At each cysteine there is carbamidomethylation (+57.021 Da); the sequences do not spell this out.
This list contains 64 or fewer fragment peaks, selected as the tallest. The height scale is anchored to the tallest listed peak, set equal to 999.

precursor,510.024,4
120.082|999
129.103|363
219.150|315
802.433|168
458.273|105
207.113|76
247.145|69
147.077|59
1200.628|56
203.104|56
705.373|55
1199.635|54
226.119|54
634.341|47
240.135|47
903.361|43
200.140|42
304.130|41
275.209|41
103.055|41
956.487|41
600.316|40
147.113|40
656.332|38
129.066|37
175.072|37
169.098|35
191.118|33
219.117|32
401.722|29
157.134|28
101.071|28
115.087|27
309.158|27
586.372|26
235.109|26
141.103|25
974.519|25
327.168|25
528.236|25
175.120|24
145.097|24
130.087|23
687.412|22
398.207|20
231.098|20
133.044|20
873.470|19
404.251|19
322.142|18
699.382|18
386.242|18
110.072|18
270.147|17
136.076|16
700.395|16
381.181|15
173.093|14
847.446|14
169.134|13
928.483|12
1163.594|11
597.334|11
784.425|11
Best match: FVSSFAAKPQTAPATEEKK
Estimated probability: 0.99
Monoisotopic mass: 2036.0579 Da; Explained intensity: 83%; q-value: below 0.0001
Peak identities: 101.071 (Q immonium); 120.082 (F immonium); 129.103 (y1-H2O); 130.087 (y1-NH3); 141.103 (int(AP-CO)); 145.097 (int(TA-CO)); 147.077 (int(SS-CO)); 147.113 (y1); 169.098 (int(AP)); 173.093 (int(TA)); 175.072 (int(SS)); 200.140 (int(AK)); 203.104 (int(TE-CO)); 207.113 (int(SF-CO)); 219.150 (a2); 226.119 (int(PQ)); 231.098 (int(TE)); 235.109 (int(SF)); 240.135 (int(APA)); 247.145 (b2); 270.147 (int(TAP)); 275.209 (y2); 304.130 (int(SSF-H2O)); 309.158 (y5-NH3(2+)); 322.142 (int(SSF)); 327.168 (int(PQT)); 386.242 (y3-H2O); 398.207 (int(PQTA)); 401.722 (y7(2+)); 404.251 (y3); 600.316 (y11(2+)); 634.341 (y5); 656.332 (int(PATEEK)); 705.373 (y6); 784.425 (y7-H2O); 802.433 (y7); 873.470 (y8); 974.519 (y9); 1199.635 (y11); 1200.628 (y11 13C)

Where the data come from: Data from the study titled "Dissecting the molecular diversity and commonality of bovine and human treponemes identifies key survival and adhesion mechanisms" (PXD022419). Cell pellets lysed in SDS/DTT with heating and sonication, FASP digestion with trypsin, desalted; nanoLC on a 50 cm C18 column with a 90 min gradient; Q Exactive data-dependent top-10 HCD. Sample conditions: material: cell pellet. Protease: trypsin. Tandem mass spectra were obtained on Q Exactive.